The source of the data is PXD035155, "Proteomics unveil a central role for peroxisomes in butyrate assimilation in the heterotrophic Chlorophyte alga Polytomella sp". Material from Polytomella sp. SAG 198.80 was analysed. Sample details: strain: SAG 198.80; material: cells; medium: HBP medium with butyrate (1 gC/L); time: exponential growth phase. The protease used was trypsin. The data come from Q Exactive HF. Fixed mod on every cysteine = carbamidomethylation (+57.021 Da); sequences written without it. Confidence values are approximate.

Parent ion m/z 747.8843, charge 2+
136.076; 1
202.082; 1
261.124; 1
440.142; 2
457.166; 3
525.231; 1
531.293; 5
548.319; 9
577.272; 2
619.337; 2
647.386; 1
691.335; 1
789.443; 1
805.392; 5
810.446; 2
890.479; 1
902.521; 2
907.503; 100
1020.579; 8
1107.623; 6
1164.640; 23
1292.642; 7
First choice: NSEGSIPYVPYLR (prob. 0.99)
Chemical formula: C68H103N17O21
Intensity explained: 88%
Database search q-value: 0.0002
Protein: Betaine lipid synthase (PPAR00522_LOCUS6314, A0A7S0URH5)
Measured neutral mass: 1493.754 Da
Identified fragments: 548.319 -> y4; 647.386 -> y5 +V; 810.446 -> y6 +Y; 907.503 -> y7 +P; 1020.579 -> y8 +I; 1107.623 -> y9 +S; 1164.640 -> y10 +G; 202.082 -> b2 +NS; 531.293 -> y4-NH3; 890.479 -> y7-NH3; 457.166 -> b5-H2O; 261.124 -> int. PY; 136.076 -> immonium Y